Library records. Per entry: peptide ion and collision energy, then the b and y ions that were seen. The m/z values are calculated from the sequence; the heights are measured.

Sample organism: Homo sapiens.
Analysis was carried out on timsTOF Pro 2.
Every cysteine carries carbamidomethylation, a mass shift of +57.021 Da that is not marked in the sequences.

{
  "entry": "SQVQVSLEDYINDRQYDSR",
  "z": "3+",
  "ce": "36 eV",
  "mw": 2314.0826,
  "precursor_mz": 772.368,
  "peakList": [[540.241,0.32,"y4"],[542.293,0.18,"b5"],[665.313,0.25,"y10^2+"],[722.826,0.37,"y11^2+"],[824.401,0.23,"y6"],[843.890,0.38,"y13^2+"],[887.406,1.00,"y14^2+"],[888.432,0.16,"b15^2+"],[936.940,0.51,"y15^2+"],[939.428,0.29,"y7"]]
}

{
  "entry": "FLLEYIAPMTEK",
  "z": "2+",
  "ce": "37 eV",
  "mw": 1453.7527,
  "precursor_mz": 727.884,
  "peakList": [[261.160,0.50,"b2"],[374.244,0.49,"b3"],[377.203,0.57,"y3"],[503.286,0.45,"b4"],[605.296,0.68,"y5"],[666.350,0.24,"b5"],[676.333,0.89,"y6"],[779.434,0.33,"b6"],[789.417,1.00,"y7"],[850.471,0.49,"b7"],[952.481,0.38,"y8"],[1081.523,0.50,"y9"],[1194.608,0.67,"y10"]]
}

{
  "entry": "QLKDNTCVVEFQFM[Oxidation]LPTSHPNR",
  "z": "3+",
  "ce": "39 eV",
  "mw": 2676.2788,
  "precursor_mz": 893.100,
  "peakList": [[386.215,0.45,"y3"],[404.707,1.00,"y7^2+"],[523.274,0.55,"y4"],[534.766,0.65,"y9^2+"],[608.301,0.78,"y10^2+"],[667.824,0.85,"b11^2+"],[672.330,0.77,"y11^2+"],[700.362,0.46,"b6"],[745.864,0.46,"y12^2+"],[808.406,0.67,"y7"],[921.490,0.42,"y8"],[989.469,0.80,"y16^2+"],[1058.530,0.34,"b9"],[1068.526,0.58,"y9"],[1146.543,0.45,"b19^2+"],[1215.594,0.29,"y10"]]
}

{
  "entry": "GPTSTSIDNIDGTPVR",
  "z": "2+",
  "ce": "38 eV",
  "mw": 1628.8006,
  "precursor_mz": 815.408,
  "peakList": [[371.240,0.78,"y3"],[529.309,0.67,"y5"],[644.325,1.00,"b7"],[644.336,0.35,"y6"],[757.420,0.46,"y7"],[759.352,0.36,"b8"],[871.463,0.57,"y8"],[986.479,0.82,"b10"],[986.490,0.49,"y9"],[1099.574,0.44,"y10"],[1101.506,0.38,"b11"],[1186.606,0.29,"y11"],[1287.654,0.37,"y12"]]
}